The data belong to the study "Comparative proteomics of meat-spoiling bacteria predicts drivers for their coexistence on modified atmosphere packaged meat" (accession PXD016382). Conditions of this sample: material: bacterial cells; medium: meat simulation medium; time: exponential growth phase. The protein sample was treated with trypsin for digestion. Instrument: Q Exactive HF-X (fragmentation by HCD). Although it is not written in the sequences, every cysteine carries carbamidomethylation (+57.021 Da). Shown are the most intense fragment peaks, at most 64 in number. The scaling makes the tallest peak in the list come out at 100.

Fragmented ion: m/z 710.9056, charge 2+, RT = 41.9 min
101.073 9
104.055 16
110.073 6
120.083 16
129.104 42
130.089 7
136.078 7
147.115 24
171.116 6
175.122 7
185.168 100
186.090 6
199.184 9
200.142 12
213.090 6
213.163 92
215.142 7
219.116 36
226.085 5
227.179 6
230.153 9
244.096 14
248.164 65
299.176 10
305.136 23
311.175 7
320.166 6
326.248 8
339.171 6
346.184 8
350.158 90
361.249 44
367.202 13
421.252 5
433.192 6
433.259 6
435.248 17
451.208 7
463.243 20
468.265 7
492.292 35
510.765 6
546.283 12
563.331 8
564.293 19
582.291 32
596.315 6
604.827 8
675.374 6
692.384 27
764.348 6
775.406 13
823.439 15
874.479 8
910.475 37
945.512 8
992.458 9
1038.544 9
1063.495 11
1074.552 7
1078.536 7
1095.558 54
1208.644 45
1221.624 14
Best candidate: VILGQSLQSQGYK
Confidence in the match: high
Other contenders: n/a
Chemical formula: C63H105N17O20 | Monoisotopic mass: 1419.7722 Da | Precursor mass error: +17.2 ppm | Intensity explained: 44% | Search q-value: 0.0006 | Measured neutral mass: 1419.797 Da | Residues the ladder does not order: V1-I2, L7-Q8, S9-Q10, G11-Y12
Annotated peaks: a2 185.168, b2 213.163, y10 1095.558, y11 1208.644, y1-H2O 129.104, y8 910.475, y5 582.291, y1 147.115, y7 823.439, y3 367.202, int LGQ 299.176, y9 1038.544, imm Q 101.073, y11++ 604.827, b3 326.248, imm Y 136.078, y1-NH3 130.089, y10-NH3 1078.536, y9-H2O++ 510.765, y11-NH3++ 596.315
Probable second peptide in the scan: AKFEAVAEDIATR, charge 2, m/z 710.89; its peaks: y1 175.122, b2 200.142, y7 775.406, y8 874.479, y9 945.512, y10 1074.552, y11 1221.624